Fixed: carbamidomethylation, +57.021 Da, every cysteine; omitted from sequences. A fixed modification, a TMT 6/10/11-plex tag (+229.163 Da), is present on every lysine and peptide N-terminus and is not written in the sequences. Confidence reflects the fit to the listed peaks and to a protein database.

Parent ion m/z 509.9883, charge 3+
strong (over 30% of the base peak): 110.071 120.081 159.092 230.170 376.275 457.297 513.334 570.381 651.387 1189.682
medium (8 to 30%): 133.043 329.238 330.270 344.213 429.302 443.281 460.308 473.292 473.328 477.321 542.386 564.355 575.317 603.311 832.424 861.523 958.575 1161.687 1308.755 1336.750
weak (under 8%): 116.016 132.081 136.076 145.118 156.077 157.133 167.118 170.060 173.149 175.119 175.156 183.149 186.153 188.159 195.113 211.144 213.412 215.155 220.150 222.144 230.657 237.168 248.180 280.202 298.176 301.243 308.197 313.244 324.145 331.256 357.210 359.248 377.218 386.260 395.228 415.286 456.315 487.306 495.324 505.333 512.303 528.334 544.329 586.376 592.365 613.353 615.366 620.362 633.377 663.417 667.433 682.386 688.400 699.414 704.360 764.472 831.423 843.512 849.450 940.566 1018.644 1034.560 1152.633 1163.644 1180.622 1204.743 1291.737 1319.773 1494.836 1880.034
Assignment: NIIPPLSSTK (secure)
Modified residues: only the fixed ones; Chemical formula: C64[13C]8H124N14[15N]2O19; Precursor error: -0.5 ppm; Intensity explained: 43%; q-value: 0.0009; Protein match: ATP-dependent (S)-NAD(P)H-hydrate dehydratase (NAXD, Q8IW45); Position in protein: 59-68; Species: Homo sapiens; Precursor neutral mass: 1526.943 Da; Residues whose order the peaks leave open: P5-L6
Fragment matches:
- 376.275: y1
- 477.321: y2
- 564.355: y3
- 651.387: y4
- 861.523: y6
- 958.575: y7
- 344.213: b1
- 457.297: b2
- 570.381: b3
- 667.433: b4
- 359.248: y1-NH3
- 633.377: y4-H2O
- 843.512: y6-H2O
- 940.566: y7-H2O
- 429.302: a2
- 542.386: a3
- 298.176: int. PLS
- 308.197: int. IPP
- 395.228: int. PPLS
- 230.170: cleaved tag

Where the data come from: Material from Homo sapiens was analysed. Sample details: material: esophageal biopsy; multiplexed: Barrett's esophagus, paired adjacent normal and non-Barrett's control biopsies. Protein cleavage by trypsin. Data were collected on Q Exactive HF-X. Multiply charged fragments may be listed at their singly charged m/z, since the data were charge-deconvoluted.